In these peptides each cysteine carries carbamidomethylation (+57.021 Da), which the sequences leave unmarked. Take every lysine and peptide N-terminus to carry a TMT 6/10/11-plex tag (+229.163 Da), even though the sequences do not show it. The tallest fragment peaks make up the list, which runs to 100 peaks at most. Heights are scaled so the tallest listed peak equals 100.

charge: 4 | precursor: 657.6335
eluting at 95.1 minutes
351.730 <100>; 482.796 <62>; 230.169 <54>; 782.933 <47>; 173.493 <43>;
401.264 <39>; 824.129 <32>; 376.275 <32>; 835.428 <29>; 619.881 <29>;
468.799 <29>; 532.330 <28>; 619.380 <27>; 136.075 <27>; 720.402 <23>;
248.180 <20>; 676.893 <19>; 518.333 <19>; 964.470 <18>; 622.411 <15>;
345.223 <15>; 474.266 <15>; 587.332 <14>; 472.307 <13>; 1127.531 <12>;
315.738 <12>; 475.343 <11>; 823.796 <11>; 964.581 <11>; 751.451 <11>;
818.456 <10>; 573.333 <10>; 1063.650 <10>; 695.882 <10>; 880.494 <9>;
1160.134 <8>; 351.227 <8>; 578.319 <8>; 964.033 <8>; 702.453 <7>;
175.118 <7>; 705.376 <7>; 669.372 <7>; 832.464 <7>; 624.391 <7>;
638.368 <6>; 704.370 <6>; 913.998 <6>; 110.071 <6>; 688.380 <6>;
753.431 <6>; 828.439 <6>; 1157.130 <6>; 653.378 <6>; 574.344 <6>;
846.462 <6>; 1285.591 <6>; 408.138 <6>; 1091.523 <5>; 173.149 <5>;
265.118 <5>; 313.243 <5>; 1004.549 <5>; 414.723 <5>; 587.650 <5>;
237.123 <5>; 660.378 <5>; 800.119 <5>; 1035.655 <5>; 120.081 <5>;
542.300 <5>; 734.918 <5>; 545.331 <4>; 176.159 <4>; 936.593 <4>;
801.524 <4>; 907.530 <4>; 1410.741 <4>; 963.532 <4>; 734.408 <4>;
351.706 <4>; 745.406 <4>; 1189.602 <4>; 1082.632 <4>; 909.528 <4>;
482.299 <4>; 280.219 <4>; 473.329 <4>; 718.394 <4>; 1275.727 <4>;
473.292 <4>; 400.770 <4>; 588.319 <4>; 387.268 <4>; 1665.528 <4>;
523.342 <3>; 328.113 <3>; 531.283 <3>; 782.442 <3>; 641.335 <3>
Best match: KDVYVPDDKEEFVK [99%]
Modifications: only the fixed ones; Molecular formula: C110[13C]16H199N21[15N]4O34; Precursor error: +0.7 ppm; Intensity explained: 53%; Backbone bonds with an ion: 12 of 13; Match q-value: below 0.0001; Precursor neutral mass: 2626.505 Da; Residues the ladder does not order: K1-D2
Ions assigned:
  351.730 b2(2+)
  482.796 b4(2+)
  230.169 whole tag
  782.933 y9(2+)
  401.264 b3(2+)
  376.275 y1
  619.881 y6(2+) iso1
  532.330 b5(2+)
  619.380 y6(2+)
  136.075 Y immonium
  676.893 y7(2+)
  622.411 y3
  475.343 y2
  964.581 b4
  751.451 y4
  1063.650 b5
  695.882 b8(2+)
  880.494 y5
  964.033 y12(2+) iso1
  702.453 b2
  669.372 b11(3+)
  832.464 y10(2+)
  638.368 b7(2+)
  913.998 y11(2+)
  653.378 precursor-NH3(4+)
  1035.655 a5
  120.081 F immonium
  936.593 a4
  801.524 b3
  963.532 y12(2+)
  734.408 y8(2+)
  718.394 b12(3+)
  1275.727 b7
  473.292 DK internal
  588.319 DDK internal
  328.113 PDD internal

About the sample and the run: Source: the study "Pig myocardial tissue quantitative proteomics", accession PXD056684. Organism of origin: Sus scrofa domesticus. Experimental condition: strain: Large White; material: myocardial tissue. Digestion: trypsin. Instrument = Orbitrap Fusion; fragmentation = HCD.